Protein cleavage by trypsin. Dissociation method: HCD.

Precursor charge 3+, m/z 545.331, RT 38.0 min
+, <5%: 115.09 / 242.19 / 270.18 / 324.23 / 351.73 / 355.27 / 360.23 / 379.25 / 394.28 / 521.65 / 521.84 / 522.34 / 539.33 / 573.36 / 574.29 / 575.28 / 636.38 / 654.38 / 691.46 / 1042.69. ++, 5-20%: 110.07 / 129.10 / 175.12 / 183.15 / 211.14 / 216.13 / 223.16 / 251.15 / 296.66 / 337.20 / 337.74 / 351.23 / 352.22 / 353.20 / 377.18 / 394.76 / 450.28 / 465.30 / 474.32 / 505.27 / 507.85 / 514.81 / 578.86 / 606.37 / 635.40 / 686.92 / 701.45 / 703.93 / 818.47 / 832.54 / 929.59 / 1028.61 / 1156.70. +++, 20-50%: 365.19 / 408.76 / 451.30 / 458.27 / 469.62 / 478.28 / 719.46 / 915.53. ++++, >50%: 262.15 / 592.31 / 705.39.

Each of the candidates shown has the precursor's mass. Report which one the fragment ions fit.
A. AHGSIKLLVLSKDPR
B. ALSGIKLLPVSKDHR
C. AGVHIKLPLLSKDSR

It is C, AGVHIKLPLLSKDSR. b and y ion matches: 1 for A, 1 for B and 27 for C.

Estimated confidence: 99%
Marked peaks:
y1 175.12
y2 262.15
y3 377.18
y4 505.27
y5 592.31
y5^2 296.66
y6 705.39
y6^2 353.20
y7 818.47
y8 915.53
y8^2 458.27
y9 1028.61
y9^2 514.81
y10 1156.70
y10^2 578.86
y11^2 635.40
y12^2 703.93
y12^3 469.62
y14^3 521.65
b4 365.19
b5 478.28
b6 606.37
b7 719.46
b7^2 360.23
b8^2 408.76
b9 929.59
b9^2 465.30
b10^2 521.84
b13^2 686.92
y5-18 574.29
y5-17 575.28
b7-18 701.45
b7-18^2 351.23
a4 337.20
a5 450.28
a7 691.46
prec-18^3 539.33
LP-28 internal 183.15
LP internal 211.14
SK internal 216.13
HI-28 internal 223.16
IK internal 242.19
HI internal 251.15
LPL internal 324.23
IKL internal 355.27
HIK internal 379.25
PLLSKD internal 654.38
imm. H 110.07
b10^2 iso1 522.34